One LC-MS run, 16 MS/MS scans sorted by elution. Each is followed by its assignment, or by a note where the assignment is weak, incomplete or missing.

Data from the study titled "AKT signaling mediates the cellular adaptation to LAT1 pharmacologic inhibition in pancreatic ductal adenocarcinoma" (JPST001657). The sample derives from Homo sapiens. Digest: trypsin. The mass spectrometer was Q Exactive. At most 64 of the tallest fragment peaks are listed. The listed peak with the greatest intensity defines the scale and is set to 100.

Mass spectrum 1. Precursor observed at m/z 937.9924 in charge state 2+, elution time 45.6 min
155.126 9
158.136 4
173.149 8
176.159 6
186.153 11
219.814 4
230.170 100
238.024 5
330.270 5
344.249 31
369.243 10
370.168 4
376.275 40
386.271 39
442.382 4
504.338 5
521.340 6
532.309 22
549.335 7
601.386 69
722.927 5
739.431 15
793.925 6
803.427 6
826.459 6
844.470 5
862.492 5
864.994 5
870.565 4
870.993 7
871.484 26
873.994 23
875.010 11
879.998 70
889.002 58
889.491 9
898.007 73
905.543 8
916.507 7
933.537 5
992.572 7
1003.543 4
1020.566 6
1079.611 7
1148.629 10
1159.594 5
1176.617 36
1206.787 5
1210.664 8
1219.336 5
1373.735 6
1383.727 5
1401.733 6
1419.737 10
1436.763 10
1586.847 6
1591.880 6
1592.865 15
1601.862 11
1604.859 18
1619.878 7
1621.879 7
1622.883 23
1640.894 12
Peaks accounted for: 230.17 (tag ion); 601.39 (y3); 889.00 (parent-98^2+); 376.28 (y1); 386.27 (b1); 1176.62 (b9-98); 532.31 (b2-17); 905.54 (a6); 916.51 (b6-17); 992.57 (a7); 549.34 (b2); 521.34 (a2); 1401.73 (b11-98); 1020.57 (b7); 803.43 (b5-17); 844.47 (y6-98); 504.34 (y2); 933.54 (b6); 1003.54 (b7-17)
Best candidate: (tmt)-RYPSSISSS(ph)PQK(tmt)
Confidence: 0.90
Next best: (tmt)-RYPSSISS(ph)SPQK(tmt) - 0.10

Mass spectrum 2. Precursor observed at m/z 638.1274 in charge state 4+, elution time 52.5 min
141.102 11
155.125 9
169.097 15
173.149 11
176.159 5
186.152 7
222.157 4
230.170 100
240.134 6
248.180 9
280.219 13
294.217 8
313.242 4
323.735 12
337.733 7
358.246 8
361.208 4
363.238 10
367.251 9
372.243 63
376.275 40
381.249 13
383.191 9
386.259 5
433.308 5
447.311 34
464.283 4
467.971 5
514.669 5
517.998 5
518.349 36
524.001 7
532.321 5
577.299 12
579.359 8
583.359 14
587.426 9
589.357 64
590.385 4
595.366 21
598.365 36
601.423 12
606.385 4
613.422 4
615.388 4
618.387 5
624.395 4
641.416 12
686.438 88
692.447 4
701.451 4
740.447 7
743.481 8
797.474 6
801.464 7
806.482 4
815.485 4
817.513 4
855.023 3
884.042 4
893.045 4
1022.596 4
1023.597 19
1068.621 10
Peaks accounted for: 230.17 (tag ion); 686.44 (y5); 372.24 (b3-98^2+); 376.28 (y1); 518.35 (y3); 447.31 (y2); 641.42 (int(PSVK(tmt))); 1068.62 (y9); 587.43 (b1); 383.19 (int(PAVD)); 294.22 (b1^2+); 743.48 (b3-98); 801.46 (y6); 337.73 (b2^2+); 240.13 (int(PAA)); 464.28 (b5-98^2+); 692.45 (b7-98^2+); 855.02 (y13^2+)
Best candidate: (tmt)-K(tmt)SS(ph)PSVK(tmt)PAVDPAAAK(tmt)
Confidence: 0.95
Next best: none

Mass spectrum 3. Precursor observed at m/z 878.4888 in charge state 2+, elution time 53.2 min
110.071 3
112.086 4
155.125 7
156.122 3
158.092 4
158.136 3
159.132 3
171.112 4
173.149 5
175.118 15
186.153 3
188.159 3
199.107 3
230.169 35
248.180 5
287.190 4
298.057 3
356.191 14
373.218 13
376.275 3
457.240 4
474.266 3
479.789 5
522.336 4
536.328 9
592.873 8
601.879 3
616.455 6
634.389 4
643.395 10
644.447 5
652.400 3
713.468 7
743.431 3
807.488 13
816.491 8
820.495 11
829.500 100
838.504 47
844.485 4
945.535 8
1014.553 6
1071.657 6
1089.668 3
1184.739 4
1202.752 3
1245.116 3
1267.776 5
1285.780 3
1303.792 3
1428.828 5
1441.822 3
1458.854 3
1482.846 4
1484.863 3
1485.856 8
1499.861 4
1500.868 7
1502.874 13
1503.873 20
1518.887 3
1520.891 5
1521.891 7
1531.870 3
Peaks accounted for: 829.50 (parent-98^2+); 230.17 (tag ion); 175.12 (y1); 356.19 (y3-17); 373.22 (y3); 643.40 (b9-98^2+); 536.33 (b7-98^2+); 945.54 (y9); 592.87 (b8-98^2+); 713.47 (b3-98); 616.46 (a2); 1071.66 (b7-98); 1014.55 (y10-98); 479.79 (b6-98^2+); 644.45 (b2); 1184.74 (b8-98); 171.11 (int(TP-28)); 287.19 (b1); 457.24 (y4-17); 112.09 (imm. R-17); 158.09 (y1-17); 844.49 (y8); 1285.78 (b9-98); 474.27 (y4); 199.11 (int(TP))
Best candidate: (tmt)-GK(tmt)S(ph)TGSLLTPTR
Confidence: 0.98
Next best: none

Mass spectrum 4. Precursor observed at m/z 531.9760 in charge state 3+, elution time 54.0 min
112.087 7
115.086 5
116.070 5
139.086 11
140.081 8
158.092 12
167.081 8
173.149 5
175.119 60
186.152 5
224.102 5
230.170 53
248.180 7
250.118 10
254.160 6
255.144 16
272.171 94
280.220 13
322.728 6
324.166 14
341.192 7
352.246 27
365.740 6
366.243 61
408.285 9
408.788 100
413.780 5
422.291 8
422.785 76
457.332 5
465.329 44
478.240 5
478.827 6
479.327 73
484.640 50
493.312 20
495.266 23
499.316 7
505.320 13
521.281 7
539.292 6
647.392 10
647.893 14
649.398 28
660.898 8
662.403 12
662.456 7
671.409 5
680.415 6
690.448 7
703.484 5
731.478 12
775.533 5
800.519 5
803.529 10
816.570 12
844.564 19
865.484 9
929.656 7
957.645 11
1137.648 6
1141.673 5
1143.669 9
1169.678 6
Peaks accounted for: 272.17 (y2); 422.79 (b4^2+); 479.33 (b5^2+); 366.24 (b3^2+); 175.12 (y1); 230.17 (tag ion); 844.56 (b4); 255.14 (y2-17); 816.57 (a4); 731.48 (b3); 158.09 (y1-17); 957.65 (b5); 112.09 (imm. R-17); 341.19 (y3-98); 499.32 (parent-98^3+); 929.66 (a5); 322.73 (b2^2+); 539.29 (y5-98); 254.16 (y2-18); 703.48 (a3); 413.78 (b4-18^2+)
Best candidate: (tmt)-K(tmt)GSLLPTS(ph)PR
Confidence: 0.95
Next best: none

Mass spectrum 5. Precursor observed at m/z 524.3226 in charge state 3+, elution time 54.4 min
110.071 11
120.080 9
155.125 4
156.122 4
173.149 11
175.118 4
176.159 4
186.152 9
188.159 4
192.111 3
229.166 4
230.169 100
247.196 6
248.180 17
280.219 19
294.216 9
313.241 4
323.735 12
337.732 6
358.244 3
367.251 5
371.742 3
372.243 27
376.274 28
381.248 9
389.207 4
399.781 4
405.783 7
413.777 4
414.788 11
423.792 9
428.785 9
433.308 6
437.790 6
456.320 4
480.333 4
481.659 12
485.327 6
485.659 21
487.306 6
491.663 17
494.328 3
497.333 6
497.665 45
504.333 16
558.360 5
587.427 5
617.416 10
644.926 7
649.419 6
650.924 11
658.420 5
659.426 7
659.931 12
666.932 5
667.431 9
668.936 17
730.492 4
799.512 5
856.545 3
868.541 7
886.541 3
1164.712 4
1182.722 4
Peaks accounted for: 230.17 (tag ion); 376.27 (y1); 372.24 (b3-98^2+); 491.66 (parent-98^3+); 504.33 (y2); 617.42 (y3); 428.79 (b4-98^2+); 294.22 (b1^2+); 337.73 (b2^2+); 485.33 (b5-98^2+); 487.31 (y2-17); 587.43 (b1)
Best candidate: (tmt)-K(tmt)SS(ph)LLQK(tmt)
Confidence: 0.98
Next best: none

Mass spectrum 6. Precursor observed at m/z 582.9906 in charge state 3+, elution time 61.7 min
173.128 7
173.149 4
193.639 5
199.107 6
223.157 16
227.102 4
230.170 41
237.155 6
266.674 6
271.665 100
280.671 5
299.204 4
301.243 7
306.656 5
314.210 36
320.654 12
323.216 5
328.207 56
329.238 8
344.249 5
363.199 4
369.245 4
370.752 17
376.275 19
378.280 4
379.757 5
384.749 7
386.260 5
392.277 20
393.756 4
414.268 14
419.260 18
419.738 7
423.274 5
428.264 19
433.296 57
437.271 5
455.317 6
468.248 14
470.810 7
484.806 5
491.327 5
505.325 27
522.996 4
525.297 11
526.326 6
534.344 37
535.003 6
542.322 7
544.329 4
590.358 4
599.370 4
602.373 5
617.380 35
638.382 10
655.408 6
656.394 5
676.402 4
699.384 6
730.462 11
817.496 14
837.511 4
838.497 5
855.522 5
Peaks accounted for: 271.67 (b3-98^2+); 433.30 (y2); 328.21 (b4-98^2+); 230.17 (tag ion); 534.34 (y3); 314.21 (int(LLS)); 617.38 (y4-64); 376.28 (y1); 428.26 (b6-98^2+); 817.50 (y6-64); 468.25 (b6-18^2+); 320.65 (b3^2+); 730.46 (y5-64); 542.32 (b3-98); 384.75 (b5-98^2+); 237.16 (b2^2+); 655.41 (b4-98); 855.52 (b6-98); 193.64 (b1^2+); 484.81 (b7-98^2+)
Best candidate: (tmt)-RSS(ph)LLSLM(ox)TGK(tmt)
Confidence: 0.90
Next best: (tmt)-RS(ph)SLLSLM(ox)TGK(tmt) - 0.10

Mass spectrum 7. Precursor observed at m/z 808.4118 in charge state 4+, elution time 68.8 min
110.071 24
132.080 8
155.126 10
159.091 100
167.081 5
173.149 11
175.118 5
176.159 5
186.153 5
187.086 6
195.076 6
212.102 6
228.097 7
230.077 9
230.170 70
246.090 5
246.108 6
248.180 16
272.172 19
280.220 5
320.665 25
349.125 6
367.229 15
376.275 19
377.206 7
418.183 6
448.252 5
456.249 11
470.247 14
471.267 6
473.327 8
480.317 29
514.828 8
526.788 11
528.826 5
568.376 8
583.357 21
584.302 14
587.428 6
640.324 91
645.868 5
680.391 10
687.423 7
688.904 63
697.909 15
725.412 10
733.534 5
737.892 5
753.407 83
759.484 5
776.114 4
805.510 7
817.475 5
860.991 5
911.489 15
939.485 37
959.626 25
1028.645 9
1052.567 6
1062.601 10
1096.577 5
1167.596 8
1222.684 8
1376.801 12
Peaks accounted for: 159.09 (imm. W); 640.32 (b4); 753.41 (b5); 230.17 (tag ion); 688.90 (y8-98^2+); 939.49 (b6); 480.32 (y4^2+); 320.67 (b4^2+); 959.63 (y4); 110.07 (imm. H); 583.36 (y6-98^2+); 376.28 (y1); 367.23 (b1); 911.49 (a6); 470.25 (b6^2+); 584.30 (b8^2+); 1376.80 (y8-98); 526.79 (b7^2+); 725.41 (a5); 1028.65 (y5-98); 230.08 (int(DN)); 514.83 (y5-98^2+); 1167.60 (b8); 228.10 (int(SSA-18)); 377.21 (b5^2+); 1052.57 (b7); 212.10 (int(PN)); 246.11 (int(SSA)); 246.09 (int(NM)); 860.99 (y12-98^2+); 737.89 (y8^2+); 817.48 (y11-98^2+); 733.53 (y2)
Best candidate: (tmt)-HGTDLWIDNMSSAVPNHS(ph)PEK(tmt)K(tmt)
Confidence: 0.99
Next best: none

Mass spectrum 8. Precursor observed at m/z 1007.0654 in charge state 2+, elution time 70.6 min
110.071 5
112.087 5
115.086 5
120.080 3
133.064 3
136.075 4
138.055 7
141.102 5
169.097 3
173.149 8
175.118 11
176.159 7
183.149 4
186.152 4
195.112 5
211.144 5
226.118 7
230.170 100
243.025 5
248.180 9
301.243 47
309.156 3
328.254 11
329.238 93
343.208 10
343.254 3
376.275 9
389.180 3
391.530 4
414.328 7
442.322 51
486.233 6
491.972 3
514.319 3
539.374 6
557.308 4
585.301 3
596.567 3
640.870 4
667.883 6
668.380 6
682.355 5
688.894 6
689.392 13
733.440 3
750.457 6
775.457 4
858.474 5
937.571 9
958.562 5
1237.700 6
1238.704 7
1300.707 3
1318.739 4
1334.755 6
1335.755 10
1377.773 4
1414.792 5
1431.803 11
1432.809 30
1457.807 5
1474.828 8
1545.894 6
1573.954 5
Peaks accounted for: 230.17 (tag ion); 329.24 (b1); 442.32 (b2); 301.24 (a1); 175.12 (y1); 343.21 (y3); 226.12 (int(PAG)); 414.33 (a2); 539.37 (b3); 486.23 (int(PPAGY)); 688.89 (y13-98^2+); 112.09 (imm. R-17); 136.08 (imm. Y); 585.30 (int(PPAGYV)); 389.18 (int(PAGY))
Best candidate: (tmt)-VLPPPAGYVPIRT(ph)PAR
Confidence: 0.90
Next best: none

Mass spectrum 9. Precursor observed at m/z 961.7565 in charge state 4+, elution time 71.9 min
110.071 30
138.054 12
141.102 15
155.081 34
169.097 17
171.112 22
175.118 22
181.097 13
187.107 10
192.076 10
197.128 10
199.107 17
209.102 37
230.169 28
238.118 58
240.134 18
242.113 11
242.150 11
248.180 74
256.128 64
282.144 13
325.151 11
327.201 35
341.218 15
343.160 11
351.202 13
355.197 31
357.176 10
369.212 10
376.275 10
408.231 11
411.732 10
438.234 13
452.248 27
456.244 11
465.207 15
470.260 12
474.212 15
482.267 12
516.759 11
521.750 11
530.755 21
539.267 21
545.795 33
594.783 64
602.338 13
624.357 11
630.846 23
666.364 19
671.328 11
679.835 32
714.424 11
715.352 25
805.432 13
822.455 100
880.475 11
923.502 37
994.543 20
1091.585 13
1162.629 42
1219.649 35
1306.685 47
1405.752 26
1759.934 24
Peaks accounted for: 822.46 (y7); 256.13 (int(PAS)); 594.78 (b9^2+); 238.12 (int(PAS-18)); 1306.69 (y13); 1162.63 (y11); 923.50 (y8); 1219.65 (y12); 155.08 (int(PG)); 545.80 (b9-98^2+); 679.84 (b11^2+); 355.20 (int(AVSP)); 110.07 (imm. H); 230.17 (tag ion); 1405.75 (y14); 715.35 (b12^2+); 1759.93 (y18); 630.85 (b11-98^2+); 175.12 (y1); 171.11 (int(LG)); 530.76 (b8^2+); 994.54 (y9); 666.36 (b12-98^2+); 240.13 (int(PAA)); 169.10 (int(PA)); 199.11 (int(TP)); 141.10 (int(PA-28)); 474.21 (b7^2+); 465.21 (b7-18^2+); 341.22 (int(LGAV)); 805.43 (y7-17); 602.34 (b10-98^2+); 438.23 (int(PAATP)); 181.10 (int(TP-18)); 470.26 (int(PGTLT)); 624.36 (y5); 408.23 (y3-17); 521.75 (b8-18^2+); 242.15 (int(LQ)); 671.33 (b11-17^2+); 880.48 (y18^2+); 343.16 (int(SPGT)); 242.11 (int(SPG)); 187.11 (int(VS)); 411.73 (y7^2+); 357.18 (int(TPTG)); 369.21 (int(PASL))
Best candidate: (tmt)-AHSS(ph)PASLQLGAVSPGTLTPTGVVSGPAATPTAQHLR
Confidence: 0.60
Next best: (tmt)-AHS(ph)SPASLQLGAVSPGTLTPTGVVSGPAATPTAQHLR - 0.20; (tmt)-AHSSPAS(ph)LQLGAVSPGTLTPTGVVSGPAATPTAQHLR - 0.05

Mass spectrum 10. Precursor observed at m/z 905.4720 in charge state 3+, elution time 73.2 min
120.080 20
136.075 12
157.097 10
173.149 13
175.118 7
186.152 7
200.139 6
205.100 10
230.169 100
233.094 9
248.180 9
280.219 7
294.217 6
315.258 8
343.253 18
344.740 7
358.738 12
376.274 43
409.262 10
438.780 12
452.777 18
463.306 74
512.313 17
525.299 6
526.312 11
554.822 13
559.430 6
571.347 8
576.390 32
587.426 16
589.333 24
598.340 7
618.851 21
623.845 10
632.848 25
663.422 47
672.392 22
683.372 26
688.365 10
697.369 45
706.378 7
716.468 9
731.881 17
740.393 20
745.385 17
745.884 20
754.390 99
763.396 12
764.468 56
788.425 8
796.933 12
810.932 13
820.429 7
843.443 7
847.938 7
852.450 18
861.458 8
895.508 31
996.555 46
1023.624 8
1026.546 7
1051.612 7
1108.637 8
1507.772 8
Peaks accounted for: 230.17 (tag ion); 754.39 (b10-98^2+); 463.31 (y2); 764.47 (y5); 663.42 (y4); 996.56 (y7); 697.37 (b9-98^2+); 376.27 (y1); 576.39 (y3); 895.51 (y6); 632.85 (b8-98^2+); 589.33 (b7-98^2+); 120.08 (imm. F); 452.78 (b4^2+); 587.43 (b1); 810.93 (b11-98^2+); 554.82 (b6^2+); 358.74 (b2^2+); 526.31 (b5^2+); 205.10 (int(TM-28)); 409.26 (b3^2+); 716.47 (b2); 233.09 (int(TM)); 861.46 (b12-98^2+); 1108.64 (b6); 1023.62 (a5); 1507.77 (b10-98); 1051.61 (b5); 559.43 (a1); 294.22 (b1^2+)
Best candidate: (tmt)-K(tmt)ETSFGS(ph)SENITMTSLSK(tmt)
Confidence: 0.50
Next best: (tmt)-K(tmt)ETSFGSS(ph)ENITMTSLSK(tmt) - 0.45

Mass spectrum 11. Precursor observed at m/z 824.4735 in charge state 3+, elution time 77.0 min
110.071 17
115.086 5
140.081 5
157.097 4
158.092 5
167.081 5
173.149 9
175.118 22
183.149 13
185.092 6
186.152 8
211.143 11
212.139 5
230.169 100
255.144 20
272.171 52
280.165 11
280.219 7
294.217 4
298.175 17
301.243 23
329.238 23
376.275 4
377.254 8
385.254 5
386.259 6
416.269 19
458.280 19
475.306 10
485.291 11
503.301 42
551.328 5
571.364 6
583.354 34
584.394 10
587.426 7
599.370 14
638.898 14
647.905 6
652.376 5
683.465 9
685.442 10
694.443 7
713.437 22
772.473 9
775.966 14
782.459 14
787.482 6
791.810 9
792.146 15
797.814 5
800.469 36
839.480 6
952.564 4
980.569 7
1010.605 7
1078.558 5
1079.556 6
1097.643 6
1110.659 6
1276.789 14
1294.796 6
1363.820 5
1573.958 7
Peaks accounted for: 230.17 (tag ion); 272.17 (y2); 503.30 (b3); 800.47 (b6); 583.35 (y5); 301.24 (a1); 329.24 (b1); 713.44 (b5); 175.12 (y1); 255.14 (y2-17); 416.27 (b2); 298.18 (int(SPL)); 792.15 (parent-98^3+ iso1); 782.46 (b6-18); 1276.79 (y10-98); 638.90 (y10-98^2+); 183.15 (int(PL-28)); 485.29 (b3-18); 211.14 (int(PL)); 280.17 (int(SPL-18)); 475.31 (a3); 685.44 (a5); 791.81 (parent-98^3+); 772.47 (a6); 1573.96 (y13-98); 1010.61 (b8); 787.48 (y13-98^2+); 1097.64 (b9); 185.09 (int(SP)); 158.09 (y1-17); 652.38 (y6-98); 1363.82 (y11-98); 385.25 (y3); 167.08 (int(SP-18)); 157.10 (int(SP-28))
Best candidate: (tmt)-VSSPLSPLSPGIK(tmt)S(ph)PTIPR
Confidence: 0.95
Next best: none

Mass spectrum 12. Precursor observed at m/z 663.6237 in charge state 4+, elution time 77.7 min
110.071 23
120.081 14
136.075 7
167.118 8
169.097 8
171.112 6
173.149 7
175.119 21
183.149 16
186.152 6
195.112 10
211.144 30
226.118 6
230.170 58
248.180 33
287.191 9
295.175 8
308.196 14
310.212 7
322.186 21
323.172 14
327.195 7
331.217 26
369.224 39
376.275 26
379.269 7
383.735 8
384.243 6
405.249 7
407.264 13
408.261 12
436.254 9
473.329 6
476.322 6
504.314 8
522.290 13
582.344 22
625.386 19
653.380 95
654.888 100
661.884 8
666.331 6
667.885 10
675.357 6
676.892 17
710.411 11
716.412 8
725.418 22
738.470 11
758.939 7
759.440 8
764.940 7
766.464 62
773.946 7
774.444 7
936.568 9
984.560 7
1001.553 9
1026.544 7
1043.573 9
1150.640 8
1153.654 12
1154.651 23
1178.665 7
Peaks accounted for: 653.38 (b5); 766.46 (b6); 230.17 (tag ion); 369.22 (y3); 331.22 (b1); 725.42 (y14-98^2+); 582.34 (b4); 175.12 (y1); 625.39 (a5); 676.89 (y13-98^2+); 323.17 (int(PPGA)); 308.20 (int(PPL)); 407.26 (int(PPLV)); 522.29 (y10-98^2+); 738.47 (a6); 436.25 (int(PPGAL)); 1043.57 (y10-98); 936.57 (b8); 504.31 (int(PPPLV)); 774.44 (y15-98^2+ iso1); 310.21 (int(PLV)); 405.25 (int(PPPL)); 773.95 (y15-98^2+); 226.12 (int(PGA))
Best candidate: (tmt)-TPPGALLGAPPPLVPAPRPSS(ph)PPR
Confidence: 0.70
Next best: (tmt)-TPPGALLGAPPPLVPAPRPS(ph)SPPR - 0.15

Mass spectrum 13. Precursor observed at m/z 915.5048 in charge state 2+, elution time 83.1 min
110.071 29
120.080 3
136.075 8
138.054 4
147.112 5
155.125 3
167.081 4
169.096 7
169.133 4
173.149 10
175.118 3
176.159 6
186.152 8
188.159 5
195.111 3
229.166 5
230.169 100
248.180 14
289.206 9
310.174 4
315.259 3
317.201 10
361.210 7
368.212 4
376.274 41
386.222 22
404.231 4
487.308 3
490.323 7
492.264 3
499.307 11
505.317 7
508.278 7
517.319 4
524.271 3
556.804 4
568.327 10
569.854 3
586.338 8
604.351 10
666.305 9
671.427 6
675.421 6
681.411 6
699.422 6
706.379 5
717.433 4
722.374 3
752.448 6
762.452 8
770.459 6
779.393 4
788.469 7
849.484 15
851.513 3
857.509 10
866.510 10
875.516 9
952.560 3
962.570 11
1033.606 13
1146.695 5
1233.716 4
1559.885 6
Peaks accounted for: 230.17 (tag ion); 376.27 (y1); 386.22 (b2-98); 849.48 (y6); 1033.61 (y8); 499.31 (b3-98); 962.57 (y7); 866.51 (parent-98^2+); 317.20 (b1); 666.31 (b4-18); 289.21 (a1); 762.45 (y5); 586.34 (b4-98); 505.32 (y2); 770.46 (b6-98); 675.42 (y4); 699.42 (b5-98); 1146.70 (y9); 779.39 (b5-18); 1233.72 (y10); 487.31 (y2-18)
Best candidate: (tmt)-SS(ph)LSIALSSGLEK(tmt)
Confidence: 0.75
Next best: (tmt)-SSLS(ph)IALSSGLEK(tmt) - 0.20

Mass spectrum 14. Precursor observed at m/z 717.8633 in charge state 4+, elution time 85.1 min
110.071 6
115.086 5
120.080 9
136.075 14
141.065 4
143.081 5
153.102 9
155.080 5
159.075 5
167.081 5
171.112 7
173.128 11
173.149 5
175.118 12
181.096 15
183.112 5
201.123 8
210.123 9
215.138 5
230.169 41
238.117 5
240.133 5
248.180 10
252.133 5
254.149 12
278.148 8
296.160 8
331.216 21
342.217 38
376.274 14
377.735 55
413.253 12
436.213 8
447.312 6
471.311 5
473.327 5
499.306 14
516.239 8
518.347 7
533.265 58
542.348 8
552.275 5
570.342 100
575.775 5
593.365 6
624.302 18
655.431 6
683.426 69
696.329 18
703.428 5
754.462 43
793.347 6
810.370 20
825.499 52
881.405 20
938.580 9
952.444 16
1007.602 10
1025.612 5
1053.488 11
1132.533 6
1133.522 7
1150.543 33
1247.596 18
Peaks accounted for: 570.34 (b4); 683.43 (b5); 533.27 (y5); 825.50 (b7); 754.46 (b6); 230.17 (tag ion); 1150.54 (y11); 331.22 (b1); 881.41 (y8); 810.37 (y7); 624.30 (y12^2+); 696.33 (y6); 1247.60 (y12); 952.44 (y9); 499.31 (b3); 136.08 (imm. Y); 175.12 (y1); 173.13 (int(LS-28)); 1053.49 (y10); 1007.60 (b9-18); 938.58 (b8); 436.21 (y4); 278.15 (int(PPT-18)); 542.35 (a4); 516.24 (y5-17); 201.12 (int(LS)); 296.16 (int(PPT)); 1133.52 (y11-17); 793.35 (y7-17); 1132.53 (y11-18); 655.43 (a5); 115.09 (int(AA-28)); 183.11 (int(LS-18)); 552.28 (int(PPTAAN)); 159.08 (int(TG)); 240.13 (int(PAA)); 471.31 (a3); 143.08 (int(AA)); 215.14 (int(LT)); 575.78 (y11^2+); 1025.61 (b9); 141.07 (int(TG-18))
Best candidate: (tmt)-TPAALAALSLTGSGT(ph)PPTAANYPSSSR
Confidence: 0.40
Next best: (tmt)-TPAALAALSLT(ph)GSGTPPTAANYPSSSR - 0.25; (tmt)-TPAALAALSLTGS(ph)GTPPTAANYPSSSR - 0.25; (tmt)-TPAALAALS(ph)LTGSGTPPTAANYPSSSR - 0.05

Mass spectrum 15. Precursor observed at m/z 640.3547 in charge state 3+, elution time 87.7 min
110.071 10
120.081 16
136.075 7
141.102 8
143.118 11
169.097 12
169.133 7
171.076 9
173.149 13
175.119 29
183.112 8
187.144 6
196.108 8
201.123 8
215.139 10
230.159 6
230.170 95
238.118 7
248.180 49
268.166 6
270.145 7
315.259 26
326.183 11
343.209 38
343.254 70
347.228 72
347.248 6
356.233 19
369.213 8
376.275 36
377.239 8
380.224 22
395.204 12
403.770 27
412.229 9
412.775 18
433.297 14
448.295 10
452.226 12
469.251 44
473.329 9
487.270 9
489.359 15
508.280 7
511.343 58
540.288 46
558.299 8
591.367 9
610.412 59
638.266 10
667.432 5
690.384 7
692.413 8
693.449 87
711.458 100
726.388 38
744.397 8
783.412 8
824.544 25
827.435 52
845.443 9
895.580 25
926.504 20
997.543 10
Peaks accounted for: 711.46 (b5); 230.17 (tag ion); 693.45 (b5-18); 343.25 (b1); 610.41 (b4); 511.34 (b3); 827.44 (y9-98); 540.29 (y6-98); 469.25 (y5-98); 726.39 (y8-98); 343.21 (y3); 175.12 (y1); 315.26 (a1); 895.58 (b7); 824.54 (b6); 926.50 (y10-98); 169.10 (int(PA)); 326.18 (y3-17); 638.27 (y6); 215.14 (int(TL)); 997.54 (y11-98); 412.23 (y4-98); 183.11 (int(VT-18)); 201.12 (int(VT)); 369.21 (int(PAVT)); 141.10 (int(PA-28)); 187.14 (int(TL-28)); 268.17 (int(PAV))
Best candidate: (tmt)-IPAVTLAVTSVAGS(ph)PAR
Confidence: 0.99
Next best: none

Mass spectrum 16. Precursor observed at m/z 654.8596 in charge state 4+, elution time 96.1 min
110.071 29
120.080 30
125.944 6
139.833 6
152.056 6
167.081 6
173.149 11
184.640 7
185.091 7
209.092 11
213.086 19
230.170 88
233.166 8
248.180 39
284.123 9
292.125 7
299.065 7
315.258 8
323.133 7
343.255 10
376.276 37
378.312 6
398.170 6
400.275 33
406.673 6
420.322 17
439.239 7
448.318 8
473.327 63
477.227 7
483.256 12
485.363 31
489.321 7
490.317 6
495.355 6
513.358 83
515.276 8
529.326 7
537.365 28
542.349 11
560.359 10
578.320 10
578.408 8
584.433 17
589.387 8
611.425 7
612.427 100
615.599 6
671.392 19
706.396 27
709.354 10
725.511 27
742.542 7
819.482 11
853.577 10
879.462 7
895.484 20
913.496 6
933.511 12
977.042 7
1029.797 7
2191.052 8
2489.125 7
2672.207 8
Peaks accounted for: 612.43 (b4); 230.17 (tag ion); 513.36 (b3); 473.33 (y2); 376.28 (y1); 400.28 (b2); 485.36 (a3); 120.08 (imm. F); 110.07 (imm. H); 725.51 (b5); 895.48 (y6-98); 671.39 (y4-18); 213.09 (int(PD)); 584.43 (a4); 542.35 (y3-18); 578.32 (y8-98^2+); 560.36 (y3); 343.26 (b1); 853.58 (b6); 284.12 (int(PDA)); 315.26 (a1); 185.09 (int(SP)); 398.17 (int(PDAGG)); 167.08 (int(SP-18))
Best candidate: (tmt)-LGLVLQPDAGGLFLS(ph)HESPK(tmt)
Confidence: 0.50
Next best: (tmt)-LGLVLQPDAGGLFLSHES(ph)PK(tmt) - 0.45